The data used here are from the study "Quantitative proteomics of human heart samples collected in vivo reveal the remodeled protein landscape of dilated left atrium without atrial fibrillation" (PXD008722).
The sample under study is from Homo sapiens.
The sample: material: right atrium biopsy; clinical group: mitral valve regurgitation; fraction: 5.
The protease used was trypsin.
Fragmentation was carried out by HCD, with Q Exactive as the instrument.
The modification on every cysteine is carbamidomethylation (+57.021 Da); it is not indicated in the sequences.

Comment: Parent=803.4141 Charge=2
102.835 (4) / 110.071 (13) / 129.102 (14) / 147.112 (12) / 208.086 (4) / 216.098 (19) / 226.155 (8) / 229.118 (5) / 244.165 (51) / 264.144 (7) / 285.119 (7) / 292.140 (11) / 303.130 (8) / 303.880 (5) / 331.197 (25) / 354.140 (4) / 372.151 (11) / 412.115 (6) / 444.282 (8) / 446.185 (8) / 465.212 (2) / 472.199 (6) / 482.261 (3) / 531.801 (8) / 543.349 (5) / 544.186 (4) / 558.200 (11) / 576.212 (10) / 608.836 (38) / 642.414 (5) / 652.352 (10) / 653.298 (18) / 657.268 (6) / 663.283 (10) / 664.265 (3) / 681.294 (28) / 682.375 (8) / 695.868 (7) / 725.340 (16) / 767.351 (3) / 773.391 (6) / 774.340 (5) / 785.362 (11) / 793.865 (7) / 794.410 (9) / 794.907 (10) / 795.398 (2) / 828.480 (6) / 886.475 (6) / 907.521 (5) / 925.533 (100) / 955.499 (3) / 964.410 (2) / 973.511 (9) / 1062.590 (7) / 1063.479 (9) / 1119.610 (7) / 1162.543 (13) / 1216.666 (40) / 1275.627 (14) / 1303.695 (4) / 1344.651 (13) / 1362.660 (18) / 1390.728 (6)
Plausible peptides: {"TNSSPGHPGEVVLSPK": "almost certain, 99%"}
Modifications: none; Chemical formula: C69H112N20O24; Monoisotopic mass: 1604.8158 Da; Precursor error: -1.4 ppm; Intensity explained: 79%; Bonds covered: 13 of 15; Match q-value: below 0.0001; From protein: Filamin-A-interacting protein 1 (FILIP1, Q7Z7B0); Protein positions: 890-905; Taxon: Homo sapiens; Stretches of unproven order: T1-N2, G9-E10
What each peak is: 110.071 imm. H, 129.102 y1-18, 147.112 y1, 216.098 b2, 226.155 y2-18, 229.118 internal-EV, 244.165 y2, 285.119 b3-18, 292.140 internal-PGH, 303.130 b3, 331.197 y3, 372.151 b4-18, 444.282 y4, 482.261 internal-PGEVV, 531.801 y10^2, 543.349 y5, 608.836 y12^2, 642.414 y6, 652.352 y13^2, 653.298 a7, 663.283 b7-18, 664.265 b7-17, 681.294 b7, 695.868 y14^2, 794.410 prec-18^2, 794.907 prec-17^2, 828.480 y8, 907.521 y9-18, 925.533 y9, 964.410 b10, 1062.590 y10, 1063.479 b11, 1119.610 y11, 1162.543 b12, 1216.666 y12, 1275.627 b13, 1303.695 y13, 1344.651 b14-18, 1362.660 b14, 1390.728 y14